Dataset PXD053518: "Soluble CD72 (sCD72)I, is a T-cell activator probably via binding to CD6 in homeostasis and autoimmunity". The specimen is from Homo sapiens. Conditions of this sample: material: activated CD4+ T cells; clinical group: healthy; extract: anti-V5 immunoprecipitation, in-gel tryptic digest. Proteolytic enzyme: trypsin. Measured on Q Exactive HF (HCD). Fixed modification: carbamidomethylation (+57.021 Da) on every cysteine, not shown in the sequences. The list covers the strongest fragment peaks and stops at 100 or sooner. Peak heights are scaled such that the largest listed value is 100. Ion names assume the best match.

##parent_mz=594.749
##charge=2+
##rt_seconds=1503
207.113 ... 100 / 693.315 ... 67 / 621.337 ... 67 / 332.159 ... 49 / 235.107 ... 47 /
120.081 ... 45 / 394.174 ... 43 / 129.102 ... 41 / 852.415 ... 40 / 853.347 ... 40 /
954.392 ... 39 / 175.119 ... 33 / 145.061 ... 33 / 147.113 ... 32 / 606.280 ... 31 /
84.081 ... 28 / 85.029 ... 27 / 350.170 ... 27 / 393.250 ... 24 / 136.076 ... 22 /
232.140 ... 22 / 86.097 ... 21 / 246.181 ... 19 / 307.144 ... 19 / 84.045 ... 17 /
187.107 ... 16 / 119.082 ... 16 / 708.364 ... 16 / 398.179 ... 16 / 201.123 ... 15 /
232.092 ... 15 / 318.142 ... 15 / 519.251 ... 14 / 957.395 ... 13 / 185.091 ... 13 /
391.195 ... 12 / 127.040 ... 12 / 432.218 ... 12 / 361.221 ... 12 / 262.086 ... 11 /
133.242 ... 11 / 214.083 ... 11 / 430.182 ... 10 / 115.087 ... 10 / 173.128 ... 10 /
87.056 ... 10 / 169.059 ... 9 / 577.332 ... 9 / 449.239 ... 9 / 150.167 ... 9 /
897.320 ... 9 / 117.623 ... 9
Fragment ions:
ion	m/z
immonium E-H2O	84.045
immonium F	120.081
y1	175.119
a2	207.113
y2	232.140
b2	235.107
b3-H2O	318.142
y4	432.218
y5	519.251
y6	606.280
y7	693.315
y8	853.347
y9	954.392
Possible identities: {"SFTCSSSAEGR": 0.99}
Formula: C46H73N15O20S
Calculated monoisotopic mass: 1187.4877 Da
Intensity explained: 38%
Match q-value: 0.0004
Taxon: Homo sapiens